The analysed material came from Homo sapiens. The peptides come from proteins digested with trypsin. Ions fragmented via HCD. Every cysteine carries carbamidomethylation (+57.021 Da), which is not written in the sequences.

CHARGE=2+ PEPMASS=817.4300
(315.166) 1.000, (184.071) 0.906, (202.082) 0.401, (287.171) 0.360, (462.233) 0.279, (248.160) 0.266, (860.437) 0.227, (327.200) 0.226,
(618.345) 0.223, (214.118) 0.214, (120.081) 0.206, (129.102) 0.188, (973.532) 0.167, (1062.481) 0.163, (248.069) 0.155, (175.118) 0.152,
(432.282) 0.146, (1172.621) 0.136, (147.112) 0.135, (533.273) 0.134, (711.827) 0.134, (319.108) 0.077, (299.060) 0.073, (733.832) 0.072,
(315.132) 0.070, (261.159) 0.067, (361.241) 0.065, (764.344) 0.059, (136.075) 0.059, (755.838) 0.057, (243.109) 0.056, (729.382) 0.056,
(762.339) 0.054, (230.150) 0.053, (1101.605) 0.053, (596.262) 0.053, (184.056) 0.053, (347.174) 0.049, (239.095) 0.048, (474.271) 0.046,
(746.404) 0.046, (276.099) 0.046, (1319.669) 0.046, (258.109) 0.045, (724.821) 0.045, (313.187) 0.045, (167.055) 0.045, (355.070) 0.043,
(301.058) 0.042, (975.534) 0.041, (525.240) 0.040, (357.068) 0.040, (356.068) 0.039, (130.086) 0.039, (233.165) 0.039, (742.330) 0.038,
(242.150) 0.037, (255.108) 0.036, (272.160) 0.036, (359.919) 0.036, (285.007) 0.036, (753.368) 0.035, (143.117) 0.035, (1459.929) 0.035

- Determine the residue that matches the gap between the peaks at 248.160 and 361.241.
  The difference is 113.081, which corresponds to leucine or isoleucine (L/I), residue mass 113.084.

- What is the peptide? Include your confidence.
  [+43.0058]-SALFAQLNQGEAITK (confident)

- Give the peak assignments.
  147.112 (y1), 248.160 (y2), 361.241 (y3), 432.282 (y4), 618.345 (y6), 746.404 (y7), 860.437 (y8), 973.532 (y9), 1101.605 (y10), 1172.621 (y11), 1319.669 (y12), 202.082 (b2), 315.166 (b3), 462.233 (b4), 533.273 (b5), 129.102 (y1-H2O), 130.086 (y1-NH3), 230.150 (y2-H2O), 729.382 (y7-NH3), 184.071 (b2-H2O), 287.171 (a3), 233.165 (LF-CO internal), 242.150 (QL internal), 243.109 (NQ internal), 258.109 (GEA internal), 261.159 (LF internal), 313.187 (AQL internal), 315.132 (QGE internal), 120.081 (immonium F)

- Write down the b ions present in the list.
  b2, b3, b4 and b5.

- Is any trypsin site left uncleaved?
  The peptide contains none.

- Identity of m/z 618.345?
  The peak at m/z 618.345 is y6: the last 6 residues (GEAITK), charge 1+.

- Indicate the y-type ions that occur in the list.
  y1, y2, y3, y4, y6, y7, y8, y9, y10, y11 and y12.